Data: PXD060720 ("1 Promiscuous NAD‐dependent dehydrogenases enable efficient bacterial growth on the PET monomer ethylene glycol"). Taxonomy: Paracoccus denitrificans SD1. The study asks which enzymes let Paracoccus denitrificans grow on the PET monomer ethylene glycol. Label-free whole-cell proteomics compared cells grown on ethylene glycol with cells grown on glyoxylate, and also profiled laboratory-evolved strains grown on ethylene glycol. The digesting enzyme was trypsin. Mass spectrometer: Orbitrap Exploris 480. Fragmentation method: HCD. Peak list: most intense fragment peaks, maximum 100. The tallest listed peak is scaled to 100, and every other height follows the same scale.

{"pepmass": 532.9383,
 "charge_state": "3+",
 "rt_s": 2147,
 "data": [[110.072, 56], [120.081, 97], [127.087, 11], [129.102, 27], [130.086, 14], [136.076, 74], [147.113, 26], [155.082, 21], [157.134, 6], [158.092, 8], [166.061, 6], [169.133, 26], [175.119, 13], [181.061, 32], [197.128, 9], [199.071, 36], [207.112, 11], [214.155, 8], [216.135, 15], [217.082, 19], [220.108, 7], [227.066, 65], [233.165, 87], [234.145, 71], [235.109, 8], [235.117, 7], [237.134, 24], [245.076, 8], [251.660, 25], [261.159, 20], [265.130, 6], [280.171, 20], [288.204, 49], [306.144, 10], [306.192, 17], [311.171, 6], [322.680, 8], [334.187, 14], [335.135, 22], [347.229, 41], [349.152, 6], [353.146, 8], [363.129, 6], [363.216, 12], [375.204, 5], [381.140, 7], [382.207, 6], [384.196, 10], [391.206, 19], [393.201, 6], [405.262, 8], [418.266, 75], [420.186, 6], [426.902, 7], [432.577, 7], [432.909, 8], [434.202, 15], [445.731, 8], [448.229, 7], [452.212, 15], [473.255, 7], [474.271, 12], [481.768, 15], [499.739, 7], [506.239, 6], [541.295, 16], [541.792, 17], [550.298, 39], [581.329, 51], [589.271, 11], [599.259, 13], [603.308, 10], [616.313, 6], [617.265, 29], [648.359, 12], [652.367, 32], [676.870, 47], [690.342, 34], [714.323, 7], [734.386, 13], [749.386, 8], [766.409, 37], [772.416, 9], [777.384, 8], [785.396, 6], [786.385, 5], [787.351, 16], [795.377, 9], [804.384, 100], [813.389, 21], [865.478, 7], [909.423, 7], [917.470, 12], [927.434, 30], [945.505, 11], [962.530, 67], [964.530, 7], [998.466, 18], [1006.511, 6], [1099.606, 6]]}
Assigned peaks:
y1 +K 147.113
y2 +S 234.145
y3 +L 347.229
y4 +A 418.266
y5 +Y 581.329
y6 +A 652.367
y7 +N 766.409
y8 +V 865.478
y9 +P 962.530
y9++ 481.768
y10++ +H 550.298
y12++ +PV 648.359
y12+++ 432.577
y13++ +G 676.870
y14++ +D 734.386
b2 +ED 245.076
y1-H2O 129.102
y1-NH3 130.086
y2-H2O 216.135
y7-NH3 749.386
y9-NH3 945.505
y9-NH3++ 473.255
y10-H2O++ 541.295
b2-H2O 227.066
b4-H2O 381.140
b6-H2O 617.265
b7-H2O 714.323
b8-H2O 813.389
b9-H2O 927.434
b10-H2O 998.466
b10-H2O++ 499.739
a2 217.082
internal GP-CO 127.087
internal GP 155.082
internal PV-CO 169.133
internal PV 197.128
internal AY-CO 207.112
internal AY 235.109
internal HP 235.117
internal VH 237.134
internal AYA 306.144
internal PVN 311.171
internal PVH 334.187
internal NAY 349.152
internal PVNA 382.207
internal GPVH 391.206
internal NAYA 420.186
internal HPVN 448.229
internal PVNAYA 616.313
immonium H 110.072
immonium Y 136.076
y12+++ isotope 432.909
y10-H2O++ isotope 541.792
Peptide candidates:
* EDGPVHPVNAYALSK, 0.99
Elemental formula: C71H109N19O23
Calculated mass: 1595.7944 Da
Precursor error: -0.8 ppm
Intensity explained: 59%
Bonds covered: 13 of 14
Observed mass: 1595.793 Da
Probably mixed in: FLNSEADLR, charge 2, m/z 532.77; its peaks: y1 175.119, b2 261.159, y2 288.204, b3 375.204, y4 474.271, y5 603.308, y6 690.342, y7 804.384, y8 917.470